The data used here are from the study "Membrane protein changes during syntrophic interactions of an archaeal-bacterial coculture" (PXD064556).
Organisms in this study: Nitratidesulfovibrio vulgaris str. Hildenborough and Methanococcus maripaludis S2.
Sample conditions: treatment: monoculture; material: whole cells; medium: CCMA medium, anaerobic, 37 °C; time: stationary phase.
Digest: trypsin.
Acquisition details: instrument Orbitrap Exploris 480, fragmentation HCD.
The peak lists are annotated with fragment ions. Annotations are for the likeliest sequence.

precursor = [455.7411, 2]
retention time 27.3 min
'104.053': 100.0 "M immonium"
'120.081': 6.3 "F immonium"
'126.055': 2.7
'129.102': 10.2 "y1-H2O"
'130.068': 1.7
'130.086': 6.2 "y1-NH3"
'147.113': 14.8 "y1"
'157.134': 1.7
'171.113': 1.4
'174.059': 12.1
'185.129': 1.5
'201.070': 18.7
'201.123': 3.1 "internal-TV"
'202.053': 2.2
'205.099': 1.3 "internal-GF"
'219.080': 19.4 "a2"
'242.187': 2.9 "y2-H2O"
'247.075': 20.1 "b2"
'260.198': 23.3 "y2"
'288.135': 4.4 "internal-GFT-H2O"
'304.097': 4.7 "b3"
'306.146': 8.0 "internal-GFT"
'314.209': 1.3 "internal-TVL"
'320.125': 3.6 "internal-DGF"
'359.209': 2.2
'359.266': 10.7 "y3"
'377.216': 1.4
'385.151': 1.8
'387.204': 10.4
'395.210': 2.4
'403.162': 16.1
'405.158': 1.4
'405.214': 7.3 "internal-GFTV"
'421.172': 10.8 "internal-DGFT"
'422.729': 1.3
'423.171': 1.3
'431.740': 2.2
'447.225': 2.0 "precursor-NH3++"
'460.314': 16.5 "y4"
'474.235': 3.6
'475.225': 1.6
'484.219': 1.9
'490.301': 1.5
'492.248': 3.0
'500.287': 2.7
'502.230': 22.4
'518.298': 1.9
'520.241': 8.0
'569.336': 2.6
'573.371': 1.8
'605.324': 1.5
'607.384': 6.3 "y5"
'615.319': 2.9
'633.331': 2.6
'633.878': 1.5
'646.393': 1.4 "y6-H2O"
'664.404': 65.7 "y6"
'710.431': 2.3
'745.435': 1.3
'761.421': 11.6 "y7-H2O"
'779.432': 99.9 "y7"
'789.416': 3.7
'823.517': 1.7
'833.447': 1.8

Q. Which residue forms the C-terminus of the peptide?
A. K, lysine.

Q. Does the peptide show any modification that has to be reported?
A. No.

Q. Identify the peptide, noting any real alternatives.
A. {"MDGFTVLK": "firm, 99%"}

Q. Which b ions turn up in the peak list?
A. b2 and b3.

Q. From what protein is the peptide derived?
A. S-inosyl-L-homocysteine hydrolase (ahcY, Q6LYR8, Methanococcus maripaludis), residues 246 to 253.

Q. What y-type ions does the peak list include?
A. y1, y2, y3, y4, y5, y6 and y7.